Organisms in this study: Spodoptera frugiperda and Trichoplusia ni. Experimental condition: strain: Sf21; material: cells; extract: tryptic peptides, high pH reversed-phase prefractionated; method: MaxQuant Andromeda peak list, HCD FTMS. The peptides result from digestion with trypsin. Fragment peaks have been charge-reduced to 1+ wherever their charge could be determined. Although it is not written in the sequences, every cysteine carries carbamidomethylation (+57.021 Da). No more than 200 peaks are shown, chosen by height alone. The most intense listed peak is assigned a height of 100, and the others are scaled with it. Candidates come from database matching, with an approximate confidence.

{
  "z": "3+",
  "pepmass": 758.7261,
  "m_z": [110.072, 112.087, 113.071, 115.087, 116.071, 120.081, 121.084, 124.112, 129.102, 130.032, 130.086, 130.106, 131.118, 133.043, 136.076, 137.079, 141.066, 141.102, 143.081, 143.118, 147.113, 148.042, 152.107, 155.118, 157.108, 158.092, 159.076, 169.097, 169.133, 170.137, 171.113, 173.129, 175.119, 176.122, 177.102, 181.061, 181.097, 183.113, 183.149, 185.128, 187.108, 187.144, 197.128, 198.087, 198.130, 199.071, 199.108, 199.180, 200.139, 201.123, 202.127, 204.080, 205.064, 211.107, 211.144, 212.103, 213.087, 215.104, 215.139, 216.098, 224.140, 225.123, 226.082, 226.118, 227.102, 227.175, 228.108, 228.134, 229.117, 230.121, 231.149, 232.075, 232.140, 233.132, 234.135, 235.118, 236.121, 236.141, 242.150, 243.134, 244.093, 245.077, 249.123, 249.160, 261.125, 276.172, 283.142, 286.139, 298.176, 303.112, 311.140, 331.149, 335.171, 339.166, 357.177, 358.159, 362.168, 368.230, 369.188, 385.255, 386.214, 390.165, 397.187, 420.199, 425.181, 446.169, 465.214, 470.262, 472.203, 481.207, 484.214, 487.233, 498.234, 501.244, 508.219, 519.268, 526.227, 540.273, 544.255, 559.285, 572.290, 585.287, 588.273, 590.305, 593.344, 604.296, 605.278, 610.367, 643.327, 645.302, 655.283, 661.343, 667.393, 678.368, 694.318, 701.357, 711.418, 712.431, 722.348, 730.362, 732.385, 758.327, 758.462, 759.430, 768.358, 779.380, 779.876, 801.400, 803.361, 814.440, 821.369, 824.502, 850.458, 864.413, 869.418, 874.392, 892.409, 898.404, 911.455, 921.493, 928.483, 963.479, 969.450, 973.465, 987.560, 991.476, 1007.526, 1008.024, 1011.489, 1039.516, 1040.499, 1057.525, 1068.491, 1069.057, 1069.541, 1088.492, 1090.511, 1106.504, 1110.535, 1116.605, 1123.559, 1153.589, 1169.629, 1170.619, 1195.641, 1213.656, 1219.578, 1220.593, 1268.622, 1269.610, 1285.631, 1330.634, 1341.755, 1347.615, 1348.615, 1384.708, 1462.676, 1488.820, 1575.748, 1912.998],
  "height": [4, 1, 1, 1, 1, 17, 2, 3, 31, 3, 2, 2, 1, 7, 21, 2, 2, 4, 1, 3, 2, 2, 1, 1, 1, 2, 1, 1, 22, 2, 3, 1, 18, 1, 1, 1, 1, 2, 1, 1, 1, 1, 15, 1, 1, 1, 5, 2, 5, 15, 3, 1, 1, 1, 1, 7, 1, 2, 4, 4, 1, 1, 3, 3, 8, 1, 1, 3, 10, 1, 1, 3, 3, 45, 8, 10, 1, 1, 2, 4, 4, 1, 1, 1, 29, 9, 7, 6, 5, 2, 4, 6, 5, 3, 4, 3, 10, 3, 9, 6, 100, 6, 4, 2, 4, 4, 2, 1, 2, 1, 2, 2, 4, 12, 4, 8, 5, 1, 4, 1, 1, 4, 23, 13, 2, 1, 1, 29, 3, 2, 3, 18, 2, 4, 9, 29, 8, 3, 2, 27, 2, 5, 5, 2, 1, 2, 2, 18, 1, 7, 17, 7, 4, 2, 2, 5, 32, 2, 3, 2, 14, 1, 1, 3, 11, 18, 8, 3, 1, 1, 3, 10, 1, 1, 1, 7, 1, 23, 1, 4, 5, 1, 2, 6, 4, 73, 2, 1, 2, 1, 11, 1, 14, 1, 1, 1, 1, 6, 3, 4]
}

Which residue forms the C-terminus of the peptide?
Arginine, R.

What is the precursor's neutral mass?
2273.156 Da, where the mass equals 3 times (m/z − 1.00728).

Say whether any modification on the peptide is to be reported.
Yes, namely oxidation on M1.

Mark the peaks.
175.12 y1 +R | 385.26 y3 +PL | 610.37 y5 +PQ | 711.42 y6 +T | 824.50 y7 +L | 987.56 y8 +Y | 1116.61 y9 +E | 1213.66 y10 +P | 1341.76 y11 +K | 1488.82 y12 +F | 928.48 y15 2+ +GFY | 1913.00 y16 +G | 1007.53 y17 2+ +T | 261.13 b2 +M(ox)L | 157.11 y1-H2O | 158.09 y1-NH3 | 368.23 y3-NH3 | 593.34 y5-NH3 | 1195.64 y10-H2O | 197.13 b2-CH4SO | 298.18 b3-CH4SO | 559.29 b6-CH4SO | 605.28 b6-H2O | 722.35 b7-CH4SO | 869.42 b8-CH4SO | 1269.61 b11-H2O | 233.13 a2 | 198.09 internal-TGG-H2O | 216.10 internal-TGG | 390.17 internal-PEY | 425.18 internal-GGFY | 604.30 internal-PEYLT | 112.09 imm(R-NH3) | 120.08 imm(F) | 136.08 imm(Y) | 121.08 imm(F) isotope | 137.08 imm(Y) isotope | 176.12 y1 isotope | 198.13 b2-CH4SO isotope | 234.14 a2 isotope | 1008.02 y17 2+ isotope

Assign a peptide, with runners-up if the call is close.
M(ox)LTGGFYFKPEYLTPQPLR
ID confidence: 99%
Lower-ranked matches: none

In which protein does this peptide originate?
(S)-3-amino-2-methylpropionate transaminase (LOC118266959, A0A9R0F161, Spodoptera frugiperda), residues 363 to 381; the same sequence is also encoded elsewhere (other genes: 1).